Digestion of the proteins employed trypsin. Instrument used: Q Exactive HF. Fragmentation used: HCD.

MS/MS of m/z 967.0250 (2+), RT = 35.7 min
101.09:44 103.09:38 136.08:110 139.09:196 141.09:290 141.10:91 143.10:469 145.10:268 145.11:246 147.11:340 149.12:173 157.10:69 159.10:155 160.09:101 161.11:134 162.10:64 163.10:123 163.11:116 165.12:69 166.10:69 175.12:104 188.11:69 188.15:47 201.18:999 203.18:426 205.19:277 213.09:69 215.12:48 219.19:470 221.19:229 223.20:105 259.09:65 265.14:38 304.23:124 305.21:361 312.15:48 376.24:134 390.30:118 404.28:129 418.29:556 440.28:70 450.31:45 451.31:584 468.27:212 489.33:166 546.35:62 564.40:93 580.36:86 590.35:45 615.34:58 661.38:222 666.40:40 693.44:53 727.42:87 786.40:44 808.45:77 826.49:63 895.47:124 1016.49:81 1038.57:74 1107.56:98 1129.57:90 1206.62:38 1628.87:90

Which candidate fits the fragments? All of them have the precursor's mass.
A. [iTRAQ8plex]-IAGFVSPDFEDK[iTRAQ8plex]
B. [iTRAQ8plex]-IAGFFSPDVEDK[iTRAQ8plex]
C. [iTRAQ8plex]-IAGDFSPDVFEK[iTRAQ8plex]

C = [iTRAQ8plex]-IAGDFSPDVFEK[iTRAQ8plex].

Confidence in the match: 0.99
Annotated peaks: 305.21 (tag ion); 312.15 (int. PDV); 390.30 (a1); 418.29 (b1); 451.31 (y1); 489.33 (b2); 546.35 (b3); 580.36 (y2); 661.38 (b4); 727.42 (y3); 808.45 (b5); 826.49 (y4); 895.47 (b6); 1038.57 (y6); 1107.56 (b8); 1206.62 (b9)